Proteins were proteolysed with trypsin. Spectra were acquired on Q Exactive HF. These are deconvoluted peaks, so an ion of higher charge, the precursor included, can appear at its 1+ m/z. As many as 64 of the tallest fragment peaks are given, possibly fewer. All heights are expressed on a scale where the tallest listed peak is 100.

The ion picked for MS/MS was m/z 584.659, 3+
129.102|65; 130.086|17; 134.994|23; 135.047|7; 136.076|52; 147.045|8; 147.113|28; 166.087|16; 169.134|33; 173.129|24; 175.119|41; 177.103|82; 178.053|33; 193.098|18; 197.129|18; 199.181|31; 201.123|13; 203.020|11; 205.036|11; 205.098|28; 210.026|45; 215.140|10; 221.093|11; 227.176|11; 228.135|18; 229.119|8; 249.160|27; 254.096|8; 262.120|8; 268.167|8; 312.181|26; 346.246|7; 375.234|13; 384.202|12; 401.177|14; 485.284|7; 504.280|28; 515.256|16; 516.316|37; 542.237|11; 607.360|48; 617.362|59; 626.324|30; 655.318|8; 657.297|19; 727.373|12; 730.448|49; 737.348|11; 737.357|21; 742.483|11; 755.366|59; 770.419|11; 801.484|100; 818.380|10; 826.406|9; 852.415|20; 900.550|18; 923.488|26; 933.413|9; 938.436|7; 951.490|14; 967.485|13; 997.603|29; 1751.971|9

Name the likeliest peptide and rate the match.
- DREPKEPVALIETVR, 0.99

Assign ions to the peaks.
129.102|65 unassigned; 130.086|17 unassigned; 134.994|23 unassigned; 135.047|7 unassigned; 136.076|52 unassigned; 147.045|8 unassigned; 147.113|28 unassigned; 166.087|16 unassigned; 169.134|33 unassigned; 173.129|24 unassigned; 175.119|41 y1; 177.103|82 unassigned; 178.053|33 unassigned; 193.098|18 unassigned; 197.129|18 unassigned; 199.181|31 unassigned; 201.123|13 unassigned; 203.020|11 unassigned; 205.036|11 unassigned; 205.098|28 unassigned; 210.026|45 unassigned; 215.140|10 unassigned; 221.093|11 unassigned; 227.176|11 unassigned; 228.135|18 unassigned; 229.119|8 unassigned; 249.160|27 unassigned; 254.096|8 unassigned; 262.120|8 unassigned; 268.167|8 internal PVA; 312.181|26 unassigned; 346.246|7 unassigned; 375.234|13 y3; 384.202|12 unassigned; 401.177|14 b3; 485.284|7 unassigned; 504.280|28 y4; 515.256|16 unassigned; 516.316|37 unassigned; 542.237|11 unassigned; 607.360|48 unassigned; 617.362|59 y5; 626.324|30 b5; 655.318|8 unassigned; 657.297|19 unassigned; 727.373|12 a6; 730.448|49 y6; 737.348|11 unassigned; 737.357|21 b6-H2O; 742.483|11 unassigned; 755.366|59 b6; 770.419|11 unassigned; 801.484|100 y7; 818.380|10 unassigned; 826.406|9 unassigned; 852.415|20 b7; 900.550|18 y8; 923.488|26 a8; 933.413|9 unassigned; 938.436|7 unassigned; 951.490|14 b8; 967.485|13 unassigned; 997.603|29 y9; 1751.971|9 precursor

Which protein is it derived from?
26S proteasome regulatory subunit RPN2 (RPN2, P32565, Saccharomyces cerevisiae), residues 907 to 921.

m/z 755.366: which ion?
The ion at m/z 755.366 is b6, corresponding to the first 6 residues (DREPKE), charge 1+.

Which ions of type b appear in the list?
b3, b5, b6, b7 and b8.

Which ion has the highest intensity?
For m/z 801.484, the assignment is y7: the last 7 residues (ALIETVR), charge 1+.